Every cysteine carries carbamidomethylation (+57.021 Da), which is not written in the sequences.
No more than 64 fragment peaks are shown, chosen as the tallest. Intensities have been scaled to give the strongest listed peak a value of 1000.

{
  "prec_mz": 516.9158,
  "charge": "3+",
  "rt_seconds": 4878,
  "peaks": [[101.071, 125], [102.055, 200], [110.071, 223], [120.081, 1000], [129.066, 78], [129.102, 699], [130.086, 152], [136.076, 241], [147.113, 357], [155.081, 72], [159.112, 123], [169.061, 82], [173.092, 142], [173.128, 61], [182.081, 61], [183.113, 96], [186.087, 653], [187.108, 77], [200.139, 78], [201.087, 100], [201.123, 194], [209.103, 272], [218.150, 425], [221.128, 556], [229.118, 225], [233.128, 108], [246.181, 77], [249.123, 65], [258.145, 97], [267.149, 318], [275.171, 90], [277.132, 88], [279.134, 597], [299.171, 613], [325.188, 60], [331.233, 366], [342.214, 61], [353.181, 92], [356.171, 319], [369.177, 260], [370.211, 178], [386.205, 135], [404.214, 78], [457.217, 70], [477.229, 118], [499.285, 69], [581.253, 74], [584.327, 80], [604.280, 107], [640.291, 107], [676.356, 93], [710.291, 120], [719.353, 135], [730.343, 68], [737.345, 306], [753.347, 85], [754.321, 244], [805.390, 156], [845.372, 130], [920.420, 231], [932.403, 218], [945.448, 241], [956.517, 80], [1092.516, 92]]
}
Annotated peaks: {"y1 +K": 147.113, "y2 +Q": 275.171, "y3 +E": 404.214, "y6 +DTV": 719.353, "y8 +PE": 945.448, "y9 +F": 1092.516, "b2 +TF": 249.123, "b4 +AH": 457.217, "b5 +F": 604.280, "y1-H2O": 129.102, "y1-NH3": 130.086, "y2-NH3": 258.145, "y3-H2O": 386.205, "a2": 221.128, "internal FAH": 356.171, "imm Q": 101.071, "imm E": 102.055, "imm H": 110.071, "imm F": 120.081}
Match: TFAHFPEDTVEQK
Certainty: 0.99
Modifications: none; Explained intensity: 37%; Bond coverage: 7 of 12; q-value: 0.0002; Protein's organism: Homo sapiens; Observed mass: 1547.726 Da; Order not shown by the fragments: T1-F2, A3-H4, P6-E7, D8-V10

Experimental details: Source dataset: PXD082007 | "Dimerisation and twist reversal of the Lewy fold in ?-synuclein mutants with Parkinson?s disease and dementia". Organism: Homo sapiens. Sample details: material: brain; extract: sarkosyl-insoluble fraction; method: label-free LC-MS/MS, Q Exactive Plus. Proteins were proteolysed with trypsin. Precursors were fragmented using HCD.